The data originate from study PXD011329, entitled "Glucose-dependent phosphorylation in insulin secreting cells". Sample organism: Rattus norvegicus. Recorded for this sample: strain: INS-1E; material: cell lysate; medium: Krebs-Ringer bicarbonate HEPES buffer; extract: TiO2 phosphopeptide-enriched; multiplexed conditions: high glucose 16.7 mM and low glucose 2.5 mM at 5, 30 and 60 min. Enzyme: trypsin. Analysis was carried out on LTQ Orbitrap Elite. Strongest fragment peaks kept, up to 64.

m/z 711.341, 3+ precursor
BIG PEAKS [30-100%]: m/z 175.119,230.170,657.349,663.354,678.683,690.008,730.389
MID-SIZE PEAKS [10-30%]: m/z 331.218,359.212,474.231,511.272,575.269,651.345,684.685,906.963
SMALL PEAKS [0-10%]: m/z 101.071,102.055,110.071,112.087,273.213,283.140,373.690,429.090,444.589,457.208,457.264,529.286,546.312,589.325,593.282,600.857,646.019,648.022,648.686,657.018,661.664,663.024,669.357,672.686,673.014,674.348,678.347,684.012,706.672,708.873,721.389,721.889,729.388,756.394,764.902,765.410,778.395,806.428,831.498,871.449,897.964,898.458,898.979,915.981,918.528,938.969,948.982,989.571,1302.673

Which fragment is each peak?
{"y1 +R": 175.12, "y4 +PSD": 474.23, "y5 +K(tmt)": 831.50, "y6 +S": 918.53, "y7 +A": 989.57, "y9++ +ST": 589.33, "y12++ +PGQ": 730.39, "b1 +(tmt)-E": 359.21, "y4-NH3": 457.21, "y12-H2O++": 721.39, "y12-NH3++": 721.89, "y13-H3PO4++": 764.90, "b3-H3PO4": 575.27, "a1": 331.22, "parent-H3PO4+++": 678.68, "parent-CH4SO+++": 690.01, "int(PGQ)": 283.14, "Imm-Q": 101.07, "Imm-E": 102.06, "Imm-R-NH3": 112.09, "cleaved tag": 230.17}

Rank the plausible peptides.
{"(tmt)-EM(ox)S(ph)PGQSTASK(tmt)PSDR": "90%", "(tmt)-EM(ox)SPGQS(ph)TASK(tmt)PSDR": "5%"}
The peaks do not settle the modification site.

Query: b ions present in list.
b1.

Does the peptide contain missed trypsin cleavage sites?
Missed cleavages: none.